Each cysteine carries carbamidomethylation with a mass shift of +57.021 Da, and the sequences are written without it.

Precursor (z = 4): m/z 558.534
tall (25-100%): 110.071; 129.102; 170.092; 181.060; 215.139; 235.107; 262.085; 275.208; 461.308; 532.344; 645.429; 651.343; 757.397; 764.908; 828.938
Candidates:
- NM(ox)IEAGAAGVHFEDQLASVKK, 90%
Backbone bonds with an ion: 8 of 20
Neutral mass: 2230.107 Da
Stretches of unproven order: N1-M2, I3-A5, G6-A7, A8-V10, H11-Q15, S18-V19
Fragment matches:
mz,ion
275.208,y2
461.308,y4
532.344,y5
645.429,y6
651.343,y11^2+
764.908,y14^2+
828.938,y16^2+
262.085,b2
129.102,y1-H2O
110.071,immonium H

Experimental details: Recorded for this sample: material: biological traces on historical clothing; extract: SDS-PAGE single band, trypsin digest. Digestion: trypsin. Acquired on Orbitrap Astral.